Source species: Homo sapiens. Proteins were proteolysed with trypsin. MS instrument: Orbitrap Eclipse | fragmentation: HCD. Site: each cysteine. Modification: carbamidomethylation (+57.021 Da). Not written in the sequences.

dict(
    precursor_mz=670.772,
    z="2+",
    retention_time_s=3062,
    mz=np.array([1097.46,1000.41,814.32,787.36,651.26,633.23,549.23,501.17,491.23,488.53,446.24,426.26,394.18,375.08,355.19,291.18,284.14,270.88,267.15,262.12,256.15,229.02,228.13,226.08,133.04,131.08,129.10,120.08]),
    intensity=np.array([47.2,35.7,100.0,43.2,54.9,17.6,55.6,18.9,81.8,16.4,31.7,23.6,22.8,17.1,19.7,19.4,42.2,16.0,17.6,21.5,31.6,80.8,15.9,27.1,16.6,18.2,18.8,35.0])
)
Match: ENPWYCPSCK (99%)
Chemical formula: C58H81N15O18S2
Monoisotopic mass: 1339.5325 Da
Bond coverage: 6 of 9
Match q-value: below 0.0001
Protein: Ubiquitin carboxyl-terminal hydrolase 11 (USP11, P51784)
Protein positions: 797-806
Neutral mass: 1339.529 Da
Marked peaks:
ion	m/z
y6	814.32
y4	491.23
y8²⁺	549.23
y5	651.26
y8	1097.46
internal PW	284.14
y7	1000.41
internal PW-CO	256.15
b2-H2O	226.08
y3	394.18
y1-H2O	129.10
Imm-C(cam)	133.04